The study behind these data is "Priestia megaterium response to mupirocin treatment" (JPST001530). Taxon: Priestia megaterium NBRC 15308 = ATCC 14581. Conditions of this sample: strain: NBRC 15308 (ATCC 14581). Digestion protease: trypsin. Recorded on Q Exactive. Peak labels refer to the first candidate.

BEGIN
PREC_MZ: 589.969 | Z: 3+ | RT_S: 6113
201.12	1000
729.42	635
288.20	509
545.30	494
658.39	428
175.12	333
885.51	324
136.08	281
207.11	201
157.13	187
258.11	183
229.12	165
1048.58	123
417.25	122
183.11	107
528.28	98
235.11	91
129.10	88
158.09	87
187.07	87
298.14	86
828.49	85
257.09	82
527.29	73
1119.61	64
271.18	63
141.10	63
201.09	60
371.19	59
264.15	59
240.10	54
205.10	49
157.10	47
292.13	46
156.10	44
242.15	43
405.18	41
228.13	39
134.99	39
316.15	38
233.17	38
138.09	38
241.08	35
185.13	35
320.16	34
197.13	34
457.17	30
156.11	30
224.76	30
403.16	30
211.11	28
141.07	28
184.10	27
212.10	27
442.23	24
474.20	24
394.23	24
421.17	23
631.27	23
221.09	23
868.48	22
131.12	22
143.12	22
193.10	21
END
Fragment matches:
* 175.12 = y(1)+
* 288.20 = y(2)+
* 417.25 = y(3)+
* 545.30 = y(4)+
* 658.39 = y(5)+
* 729.42 = y(6)+
* 828.49 = y(7)+
* 885.51 = y(8)+
* 1048.58 = y(9)+
* 1119.61 = y(10)+
* 229.12 = b(2)+
* 316.15 = b(3)+
* 158.09 = y(1)-NH3+
* 271.18 = y(2)-NH3+
* 527.29 = y(4)-H2O+
* 528.28 = y(4)-NH3+
* 264.15 = y(4)-H2O++
* 868.48 = y(8)-NH3+
* 211.11 = b(2)-H2O+
* 298.14 = b(3)-H2O+
* 631.27 = b(6)-H2O+
* 201.12 = a(2)+
* 129.10 = internal GV-CO
* 157.10 = internal GV
* 157.13 = internal AI-CO
* 185.13 = internal AI
* 187.07 = internal GE
* 193.10 = internal YG-CO
* 201.09 = internal EA
* 205.10 = internal FG
* 207.11 = internal SF-CO
* 221.09 = internal YG
* 228.13 = internal GVA
* 235.11 = internal SF
* 240.10 = internal QE-H2O
* 242.15 = internal IQ
* 258.11 = internal QE
* 292.13 = internal SFG
* 320.16 = internal YGV
* 371.19 = internal IQE
* 405.18 = internal FGEA
* 421.17 = internal SFGE
* 442.23 = internal AIQE
* 136.08 = Imm-Y
Leading candidate: DLSFGEAYGVAIQELR
Confidence: confident
Modified residues: none
Formula: C79H122N20O26
Matched intensity: 89%
Cleavages seen: 12 of 15
Organism: Priestia megaterium
Residues whose order the peaks leave open: D1-L2, F4-E6